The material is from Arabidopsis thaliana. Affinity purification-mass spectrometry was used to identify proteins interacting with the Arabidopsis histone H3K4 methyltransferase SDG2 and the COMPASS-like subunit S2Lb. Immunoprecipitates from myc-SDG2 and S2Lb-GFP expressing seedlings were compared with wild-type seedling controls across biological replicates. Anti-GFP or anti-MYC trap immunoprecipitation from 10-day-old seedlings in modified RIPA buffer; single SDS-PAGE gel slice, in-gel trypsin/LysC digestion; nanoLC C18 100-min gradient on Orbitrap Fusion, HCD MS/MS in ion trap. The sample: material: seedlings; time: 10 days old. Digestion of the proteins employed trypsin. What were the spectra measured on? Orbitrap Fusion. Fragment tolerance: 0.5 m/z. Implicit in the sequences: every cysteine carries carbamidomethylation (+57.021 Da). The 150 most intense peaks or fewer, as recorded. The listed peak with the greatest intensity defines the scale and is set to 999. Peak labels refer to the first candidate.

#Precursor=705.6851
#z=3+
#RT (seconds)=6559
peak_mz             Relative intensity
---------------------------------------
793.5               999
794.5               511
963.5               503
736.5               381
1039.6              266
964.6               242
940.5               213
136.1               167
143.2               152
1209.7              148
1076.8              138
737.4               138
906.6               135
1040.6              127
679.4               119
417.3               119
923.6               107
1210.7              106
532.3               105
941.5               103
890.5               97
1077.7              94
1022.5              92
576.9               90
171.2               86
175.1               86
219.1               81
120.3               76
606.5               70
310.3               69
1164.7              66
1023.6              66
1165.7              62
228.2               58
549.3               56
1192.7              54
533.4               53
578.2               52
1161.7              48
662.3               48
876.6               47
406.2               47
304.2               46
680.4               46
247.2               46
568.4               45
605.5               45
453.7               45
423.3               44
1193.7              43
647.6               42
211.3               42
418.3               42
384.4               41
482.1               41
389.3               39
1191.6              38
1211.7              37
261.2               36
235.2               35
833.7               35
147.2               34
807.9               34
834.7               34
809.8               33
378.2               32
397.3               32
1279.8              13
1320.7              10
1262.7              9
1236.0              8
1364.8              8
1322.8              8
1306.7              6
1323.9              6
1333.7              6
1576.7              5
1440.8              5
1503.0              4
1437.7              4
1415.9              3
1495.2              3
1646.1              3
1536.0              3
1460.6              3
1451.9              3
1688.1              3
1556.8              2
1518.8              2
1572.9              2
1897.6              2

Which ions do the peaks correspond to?
y1 (175.1), y2 (304.2), y3 (417.3), y4 (532.3), y5 (679.4), y6 (736.5), y7 (793.5), y7^2 (397.3), y8 (906.6), y9 (963.5), y10 (1076.8), b5 (549.3), b7^2 (389.3), b8 (940.5), b9 (1039.6), b10^2 (576.9), b11 (1209.7), b11^2 (605.5), b12 (1322.8), b8-17 (923.6), b9-17 (1022.5), b11-18 (1191.6), b11-17 (1192.7), a4 (406.2), Imm-Y (136.1), y3 isotope (418.3), y5 isotope (680.4), y6 isotope (737.4), y7 isotope (794.5), b8 isotope (941.5), y9 isotope (964.6), b9-17 isotope (1023.6), b9 isotope (1040.6), y10 isotope (1077.7), b11-17 isotope (1193.7), b11 isotope (1210.7), b12 isotope (1323.9)

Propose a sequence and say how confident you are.
YGNVDLDYVLGIGGFDLER
Certainty: firm, 99%
Alternative assignments: -

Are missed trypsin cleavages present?
Zero missed sites.

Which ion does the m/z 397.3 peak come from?
Identity of m/z 397.3: y7^2 - the last 7 residues (GGFDLER), charge 2+.